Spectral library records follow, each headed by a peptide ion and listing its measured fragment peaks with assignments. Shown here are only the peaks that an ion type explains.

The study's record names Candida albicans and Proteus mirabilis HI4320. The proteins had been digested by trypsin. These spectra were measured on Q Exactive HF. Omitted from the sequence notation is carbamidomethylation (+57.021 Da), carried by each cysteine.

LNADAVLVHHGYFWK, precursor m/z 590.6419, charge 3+
120.081 999 immonium F
129.102 825 y1-H2O
130.086 607 y1-NH3
136.076 514 immonium Y
147.113 903 y1
159.092 778 immonium W
211.107 298 b2-NH3
228.133 461 b2
258.108 561 internal ADA
286.141 203 internal DAV
333.192 321 y2
358.149 155 internal HGY
462.253 166 y3-H2O
480.258 182 y3
700.351 339 y5
837.407 305 y6
974.450 239 y7
P(correct): 99%

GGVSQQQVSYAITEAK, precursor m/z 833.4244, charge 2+
129.102 775 y1-H2O
130.086 230 y1-NH3
136.076 212 immonium Y
147.113 335 y1
200.138 127 y2-H2O
201.122 213 y2-NH3
214.118 409 b3
218.149 607 y2
283.140 211 b4-H2O
301.151 152 b4
322.138 131 internal SYA
329.181 223 y3-H2O
347.192 194 y3
421.207 200 internal VSYA
448.240 999 y4
561.323 374 y5
632.357 299 y6
795.432 187 y7
882.455 690 y8
981.522 310 y9
1091.576 138 y10-H2O
1109.585 222 y10
1220.626 153 y11-NH3
P(correct): 99%

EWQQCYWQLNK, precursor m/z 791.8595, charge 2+
129.103 999 y1-H2O
130.086 350 y1-NH3
133.043 534 immonium C(cam)
136.076 479 immonium Y
147.113 534 y1
159.092 920 immonium W
244.131 174 y2-NH3
261.157 709 y2
288.133 465 a2
298.120 980 b2-H2O
374.241 449 y3
426.175 268 b3-H2O
478.206 232 internal YWQ
485.274 267 y4-NH3
502.301 267 y4
688.374 432 y5
P(correct): 99%

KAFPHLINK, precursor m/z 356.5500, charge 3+
120.081 999 immonium F
129.102 909 y1-H2O
130.086 269 y1-NH3
147.113 295 y1
183.113 105 b2-NH3
244.129 83 y2-NH3
244.166 153 y4++
261.156 257 y2
329.195 83 b3-H2O
330.184 77 b3-NH3
348.202 178 internal PHL
374.240 70 y3
461.288 88 internal PHLI
487.324 131 y4
721.438 87 y6
P(correct): 99%